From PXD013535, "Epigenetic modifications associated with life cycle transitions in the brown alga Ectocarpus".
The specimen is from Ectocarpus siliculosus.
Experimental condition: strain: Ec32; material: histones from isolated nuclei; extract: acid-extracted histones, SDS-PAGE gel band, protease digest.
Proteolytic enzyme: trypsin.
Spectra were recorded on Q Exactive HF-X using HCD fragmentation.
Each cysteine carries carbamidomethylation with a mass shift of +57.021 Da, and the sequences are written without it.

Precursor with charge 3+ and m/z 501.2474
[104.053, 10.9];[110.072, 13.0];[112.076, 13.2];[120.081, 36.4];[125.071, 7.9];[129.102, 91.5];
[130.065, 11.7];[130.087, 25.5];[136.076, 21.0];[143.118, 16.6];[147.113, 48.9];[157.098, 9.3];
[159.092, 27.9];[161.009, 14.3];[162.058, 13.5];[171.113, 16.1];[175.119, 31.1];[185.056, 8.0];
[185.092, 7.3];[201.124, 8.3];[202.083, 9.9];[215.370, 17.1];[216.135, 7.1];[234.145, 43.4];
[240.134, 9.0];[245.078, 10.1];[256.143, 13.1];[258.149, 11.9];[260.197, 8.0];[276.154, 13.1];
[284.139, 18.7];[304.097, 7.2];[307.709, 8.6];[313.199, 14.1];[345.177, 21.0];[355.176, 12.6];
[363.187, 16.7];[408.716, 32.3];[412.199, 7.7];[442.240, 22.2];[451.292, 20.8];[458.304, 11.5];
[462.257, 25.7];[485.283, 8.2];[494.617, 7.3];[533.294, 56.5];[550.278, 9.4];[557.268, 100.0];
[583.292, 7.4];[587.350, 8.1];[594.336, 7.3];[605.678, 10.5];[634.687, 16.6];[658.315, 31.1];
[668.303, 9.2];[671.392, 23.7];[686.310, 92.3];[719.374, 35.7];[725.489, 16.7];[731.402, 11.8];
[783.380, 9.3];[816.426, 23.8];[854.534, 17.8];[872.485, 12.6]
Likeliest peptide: RGVEDEPWAVESK [0.99]
Molecular formula: C65H100N18O23
Mass error: -0.3 ppm
Backbone bonds with an ion: 10 of 12
Organism: Ectocarpus siliculosus
Neutral mass: 1500.720 Da
Identified fragments: y1-H2O at 129.10, y1-NH3 at 130.09, internal AV-CO at 143.12, y1 at 147.11, internal GV at 157.10, immonium W at 159.09, internal AV at 171.11, y2-H2O at 216.14, y2 at 234.15, internal ED at 245.08, internal PW-CO at 256.14, y5-H2O++ at 258.15, internal PW at 284.14, b3 at 313.20, y3-H2O at 345.18, internal PWA at 355.18, y3 at 363.19, y7++ at 408.72, b4 at 442.24, y4 at 462.26, y5 at 533.29, b5 at 557.27, internal PWAVE at 583.29, a6 at 658.32, b6-H2O at 668.30, b6 at 686.31, y6 at 719.37, y7 at 816.43